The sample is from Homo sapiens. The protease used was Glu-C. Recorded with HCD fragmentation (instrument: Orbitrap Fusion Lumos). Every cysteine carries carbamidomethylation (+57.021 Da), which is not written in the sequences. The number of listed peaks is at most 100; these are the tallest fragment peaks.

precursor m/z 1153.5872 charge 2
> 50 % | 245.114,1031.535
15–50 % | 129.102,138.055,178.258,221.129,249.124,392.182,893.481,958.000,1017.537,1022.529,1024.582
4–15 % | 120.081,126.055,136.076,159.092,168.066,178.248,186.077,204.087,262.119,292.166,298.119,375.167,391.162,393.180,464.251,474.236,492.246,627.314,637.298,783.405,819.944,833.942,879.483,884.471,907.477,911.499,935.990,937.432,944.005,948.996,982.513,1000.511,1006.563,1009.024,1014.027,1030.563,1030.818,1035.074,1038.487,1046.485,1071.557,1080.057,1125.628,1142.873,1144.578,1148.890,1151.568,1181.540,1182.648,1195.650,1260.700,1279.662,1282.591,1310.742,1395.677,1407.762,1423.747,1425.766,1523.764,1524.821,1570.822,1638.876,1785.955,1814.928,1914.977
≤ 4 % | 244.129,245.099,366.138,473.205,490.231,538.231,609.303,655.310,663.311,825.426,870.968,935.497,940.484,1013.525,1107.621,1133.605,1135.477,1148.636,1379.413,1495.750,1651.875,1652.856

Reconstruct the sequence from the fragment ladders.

Converting the precursor at m/z 1153.5872 (2+) to neutral mass gives 2305.160 Da.

The y series is read from the C-terminus and starts from water plus a proton (19.018):
y2 245.114: +226.096 = a gap that fits E + P (order open)
y3 392.182: +147.068 = F
y 1181.540: +789.358 = a gap, not read here
y 1282.591: +101.051 = T
y 1395.677: +113.086 = L/I
y 1523.764: +128.087 = K
y 1651.875: +128.111 = K
y 1814.928: +163.053 = Y
How far from the last y ion to MH+? 491.24 = a gap, not read here

b ions read from the N-terminal end; the starting point is a proton (1.007):
b2 249.124: +248.117 = a gap that fits F + T (order open)
b4 393.180: +144.056 = a gap that fits G + S (order open)
b5 492.246: +99.066 = V
b6 655.310: +163.064 = Y
b7 783.405: +128.095 = K
b8 911.499: +128.094 = K
b9 1024.582: +113.083 = L/I
b10 1125.628: +101.046 = T
b11 1182.648: +57.020 = G
b12 1310.742: +128.094 = K
b13 1425.766: +115.024 = D
b14 1524.821: +99.055 = V
b15 1638.876: +114.055 = N
b16 1785.955: +147.079 = F

Across the two ladders, b 1785.955 to the complement of y 392.182: 129.04 = E

Together the steps give [gap 248.117][gap 144.056]VYKKLTGKDVNFEF[gap 226.096], with each open stretch written as its mass. Any L could be I.

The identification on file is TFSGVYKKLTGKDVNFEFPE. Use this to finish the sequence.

TF weighs 248.116, for the gap of 248.117.
SG weighs 144.053, for the gap of 144.056.
PE weighs 226.095, for the gap of 226.096.
Its calculated mass is 2305.163 Da, and the precursor gives 2305.160.

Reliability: almost certain
Ion assignments: 120.081 imm. F; 136.076 imm. Y; 221.129 a2; 244.129 int(KD); 245.114 y2; 249.124 b2; 262.119 int(NF); 292.166 int(YK); 375.167 b4-H2O; 391.162 int(NFE); 392.182 y3; 393.180 b4; 464.251 a5; 474.236 b5-H2O; 490.231 int(VNFE); 492.246 b5; 538.231 int(NFEF); 627.314 a6; 637.298 b6-H2O; 655.310 b6; 783.405 b7; 819.944 b15^2; 884.471 b16-H2O^2; 893.481 b16^2; 911.499 b8; 948.996 b17-H2O^2; 958.000 b17^2; 1006.563 b9-H2O; 1022.529 b18-H2O^2; 1024.582 b9; 1031.535 b18^2; 1071.557 b19-NH3^2; 1080.057 b19^2; 1107.621 b10-H2O; 1125.628 b10; 1144.578 prec-H2O^2; 1181.540 y10; 1182.648 b11; 1282.591 y11; 1310.742 b12; 1395.677 y12; 1407.762 b13-H2O; 1425.766 b13; 1523.764 y13; 1524.821 b14; 1638.876 b15; 1651.875 y14; 1785.955 b16; 1814.928 y15; 1914.977 b17